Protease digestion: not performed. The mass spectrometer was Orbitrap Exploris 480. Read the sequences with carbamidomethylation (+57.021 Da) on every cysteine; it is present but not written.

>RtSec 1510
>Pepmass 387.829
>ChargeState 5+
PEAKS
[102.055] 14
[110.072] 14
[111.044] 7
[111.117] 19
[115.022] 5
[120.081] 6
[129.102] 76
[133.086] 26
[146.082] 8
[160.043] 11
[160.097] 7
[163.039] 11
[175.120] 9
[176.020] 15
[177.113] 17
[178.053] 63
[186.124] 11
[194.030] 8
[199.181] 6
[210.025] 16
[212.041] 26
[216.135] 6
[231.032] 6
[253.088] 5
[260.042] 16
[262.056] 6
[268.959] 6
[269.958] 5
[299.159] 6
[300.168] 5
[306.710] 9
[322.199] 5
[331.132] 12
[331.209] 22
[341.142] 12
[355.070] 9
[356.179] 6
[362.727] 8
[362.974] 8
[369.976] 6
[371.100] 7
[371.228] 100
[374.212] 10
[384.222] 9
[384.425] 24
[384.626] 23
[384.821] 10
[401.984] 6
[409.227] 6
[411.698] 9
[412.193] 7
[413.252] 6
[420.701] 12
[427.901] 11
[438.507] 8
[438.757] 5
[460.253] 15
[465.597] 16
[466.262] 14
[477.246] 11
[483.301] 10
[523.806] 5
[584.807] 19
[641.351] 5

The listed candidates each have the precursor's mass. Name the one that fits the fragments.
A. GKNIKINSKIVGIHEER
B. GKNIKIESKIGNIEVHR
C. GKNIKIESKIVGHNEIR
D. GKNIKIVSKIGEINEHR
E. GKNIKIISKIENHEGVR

Candidate E. b and y ions matched to peaks: 7 for A, 8 for B, 8 for C, 7 for D and 14 for E.

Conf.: very strong
Peak identities: 175.12 y1+ | 331.21 y3+ | 460.25 y4+ | 299.16 y5++ | 356.18 y6++ | 420.70 y7++ | 477.25 y8++ | 584.81 y10++ | 641.35 y11++ | 427.90 y11+++ | 465.60 y12+++ | 186.12 b2+ | 300.17 b3+ | 413.25 b4+ | 411.70 y7-H2O++ | 412.19 y7-NH3++ | 384.22 precursor-H2O^5 | 384.43 precursor-NH3^5 | 371.23 internal-KIE | 102.06 imm. E | 110.07 imm. H | 384.63 precursor-NH3^5 isotope